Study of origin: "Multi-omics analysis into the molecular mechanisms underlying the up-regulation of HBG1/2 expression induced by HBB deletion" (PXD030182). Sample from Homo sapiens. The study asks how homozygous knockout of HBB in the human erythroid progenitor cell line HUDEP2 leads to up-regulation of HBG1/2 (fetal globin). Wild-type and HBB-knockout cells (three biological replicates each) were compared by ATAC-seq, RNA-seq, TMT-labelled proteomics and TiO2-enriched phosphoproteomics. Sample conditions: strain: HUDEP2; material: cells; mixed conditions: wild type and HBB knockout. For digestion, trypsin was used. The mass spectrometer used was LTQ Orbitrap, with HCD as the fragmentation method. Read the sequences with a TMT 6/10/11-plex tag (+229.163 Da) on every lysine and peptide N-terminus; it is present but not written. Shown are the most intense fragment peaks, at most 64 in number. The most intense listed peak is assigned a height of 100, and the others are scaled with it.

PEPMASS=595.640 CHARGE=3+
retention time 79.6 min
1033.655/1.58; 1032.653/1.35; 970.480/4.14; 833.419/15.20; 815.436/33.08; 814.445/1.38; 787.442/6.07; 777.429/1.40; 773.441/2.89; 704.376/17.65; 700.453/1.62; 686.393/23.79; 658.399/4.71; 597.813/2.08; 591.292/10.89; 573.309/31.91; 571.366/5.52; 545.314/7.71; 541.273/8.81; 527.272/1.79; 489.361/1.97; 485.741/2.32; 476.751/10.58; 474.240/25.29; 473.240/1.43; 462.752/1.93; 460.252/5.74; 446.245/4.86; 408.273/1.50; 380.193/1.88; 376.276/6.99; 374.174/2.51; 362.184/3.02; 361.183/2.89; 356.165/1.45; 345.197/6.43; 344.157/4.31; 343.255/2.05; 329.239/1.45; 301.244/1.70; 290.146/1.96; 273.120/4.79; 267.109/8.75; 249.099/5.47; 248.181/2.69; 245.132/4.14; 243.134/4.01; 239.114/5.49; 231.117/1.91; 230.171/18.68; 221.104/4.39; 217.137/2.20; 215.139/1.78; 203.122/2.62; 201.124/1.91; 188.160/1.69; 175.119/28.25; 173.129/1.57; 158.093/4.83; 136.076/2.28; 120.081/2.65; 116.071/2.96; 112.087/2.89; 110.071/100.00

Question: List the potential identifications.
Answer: DEVLEHELMVADR (0.99)

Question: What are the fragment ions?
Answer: 110.071 is immonium H, 112.087 is immonium R-NH3, 158.093 is y1-NH3, 175.119 is y1, 203.122 is MV-CO internal, 215.139 is LE-CO internal, 217.137 is LM-CO internal, 230.171 is intact tag, 231.117 is MV internal, 239.114 is EH-CO internal, 243.134 is LE internal, 245.132 is LM internal, 249.099 is EH-H2O internal, 267.109 is EH internal, 273.120 is y2-NH3, 290.146 is y2, 344.157 is y3-NH3, 345.197 is b1, 356.165 is ELM-H2O internal, 361.183 is y3, 362.184 is LEH-H2O internal, 374.174 is ELM internal, 380.193 is LEH internal, 446.245 is a2, 460.252 is y4, 473.240 is ELMV internal, 474.240 is b2, 476.751 is b6^2+, 485.741 is y8^2+, 541.273 is b7^2+, 545.314 is a3, 573.309 is b3, 591.292 is y5, 597.813 is b8^2+, 658.399 is a4, 686.393 is b4, 704.376 is y6, 787.442 is a5, 815.436 is b5, 833.419 is y7, 970.480 is y8